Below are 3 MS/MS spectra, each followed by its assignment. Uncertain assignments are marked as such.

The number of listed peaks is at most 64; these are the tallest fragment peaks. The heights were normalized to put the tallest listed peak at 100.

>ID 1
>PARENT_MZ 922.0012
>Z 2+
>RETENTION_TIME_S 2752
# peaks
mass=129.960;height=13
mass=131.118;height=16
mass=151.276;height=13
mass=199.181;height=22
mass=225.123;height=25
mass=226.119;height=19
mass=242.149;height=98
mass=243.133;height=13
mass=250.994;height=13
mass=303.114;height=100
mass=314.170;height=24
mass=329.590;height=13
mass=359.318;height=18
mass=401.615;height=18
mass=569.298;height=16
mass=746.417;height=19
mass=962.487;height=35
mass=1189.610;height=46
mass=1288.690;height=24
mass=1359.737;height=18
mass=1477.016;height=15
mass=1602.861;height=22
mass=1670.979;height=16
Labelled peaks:
y6 746.42
y8 +TD 962.49
y10 +NI 1189.61
y11 +V 1288.69
y12 +A 1359.74
b2 +LQ 242.15
b2-NH3 225.12
LE internal 243.13
LEA internal 314.17
Peptide call: LQLEAVNITDLSENRK [90%]
Molecular formula: C78H135N23O28; Explained intensity: 49%; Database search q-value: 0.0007; Source protein: Interleukin-1 receptor antagonist protein (IL1RN, P18510)

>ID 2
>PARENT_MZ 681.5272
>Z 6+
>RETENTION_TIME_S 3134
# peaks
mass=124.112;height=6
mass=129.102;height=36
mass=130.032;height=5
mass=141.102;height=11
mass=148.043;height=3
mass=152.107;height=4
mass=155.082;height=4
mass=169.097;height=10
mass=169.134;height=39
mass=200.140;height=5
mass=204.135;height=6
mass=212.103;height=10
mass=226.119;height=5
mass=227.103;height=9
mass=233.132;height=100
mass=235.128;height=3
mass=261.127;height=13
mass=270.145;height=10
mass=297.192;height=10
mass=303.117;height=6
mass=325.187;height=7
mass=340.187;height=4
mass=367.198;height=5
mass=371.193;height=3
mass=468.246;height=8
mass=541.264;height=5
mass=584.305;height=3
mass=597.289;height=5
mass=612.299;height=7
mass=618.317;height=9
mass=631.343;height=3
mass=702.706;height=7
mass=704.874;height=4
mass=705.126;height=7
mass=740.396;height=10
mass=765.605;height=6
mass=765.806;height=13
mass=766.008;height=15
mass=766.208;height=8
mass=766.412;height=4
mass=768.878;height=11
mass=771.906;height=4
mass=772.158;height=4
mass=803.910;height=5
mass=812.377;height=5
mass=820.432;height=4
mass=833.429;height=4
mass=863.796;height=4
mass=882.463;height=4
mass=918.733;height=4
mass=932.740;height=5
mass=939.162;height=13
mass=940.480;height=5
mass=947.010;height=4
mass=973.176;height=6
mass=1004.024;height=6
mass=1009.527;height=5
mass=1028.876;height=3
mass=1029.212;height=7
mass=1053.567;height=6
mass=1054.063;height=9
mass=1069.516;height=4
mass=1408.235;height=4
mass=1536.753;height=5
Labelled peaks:
y2 +GK 204.14
y3 +Y 367.20
y4 +T 468.25
y5 +E 597.29
y7 +TN 812.38
y8 +K 940.48
y9 +E 1069.52
y13 1536.75
y13++ 768.88
y15++ +VK 882.46
y16+++ +K 631.34
y17++ +D 1004.02
y18++ +V 1053.57
y18+++ 702.71
y19+++ +I 740.40
y22+++ +IQE 863.80
y24++ +PE 1408.24
y24+++ 939.16
y27+++ +PAT 1028.88
b2 +M[Oxidation]I 261.13
y1-H2O 129.10
a2 233.13
PA-CO internal 141.10
PG internal 155.08
PA internal 169.10
AK internal 200.14
PGG internal 212.10
PQ internal 226.12
PE internal 227.10
PAT internal 270.15
AKP internal 297.19
IPGG internal 325.19
PEI internal 340.19
EIQ internal 371.19
PGGLSE internal 541.26
y27+++ 13C 1029.21
y18++ 13C 1054.06
Peptide call: M[Oxidation]IPGGLSEAKPATPEIQEIVDKVKPQLEEKTNETYGK [90%]
Molecular formula: C179H295N45O61S; Explained intensity: 67%; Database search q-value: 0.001; Source protein: Cystatin-A (CSTA, P01040)

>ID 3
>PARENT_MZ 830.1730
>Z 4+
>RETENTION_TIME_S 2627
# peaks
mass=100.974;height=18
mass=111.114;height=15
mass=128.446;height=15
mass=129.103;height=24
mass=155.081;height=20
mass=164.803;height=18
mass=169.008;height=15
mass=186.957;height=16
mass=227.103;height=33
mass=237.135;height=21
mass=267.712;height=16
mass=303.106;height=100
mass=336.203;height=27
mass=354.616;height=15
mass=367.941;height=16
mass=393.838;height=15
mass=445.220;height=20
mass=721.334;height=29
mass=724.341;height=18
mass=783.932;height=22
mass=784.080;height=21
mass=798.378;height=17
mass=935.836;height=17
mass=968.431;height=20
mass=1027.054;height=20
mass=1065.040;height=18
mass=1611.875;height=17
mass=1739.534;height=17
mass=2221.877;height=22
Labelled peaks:
y7 721.33
y9++ +PA 445.22
y20++ 1027.05
y23+++ +PEA 784.08
b2 +VH 237.14
b3 +V 336.20
b9 968.43
y1-H2O 129.10
Peptide call: VHVSEEGTEPEAM[Oxidation]LQVLGPKPALPAGTEDTAK [60%]

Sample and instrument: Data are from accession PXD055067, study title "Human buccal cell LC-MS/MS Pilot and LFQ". This one is from Homo sapiens. Digestion of the proteins employed trypsin. The instrument in this experiment was Q Exactive HF-X; ions were fragmented by HCD.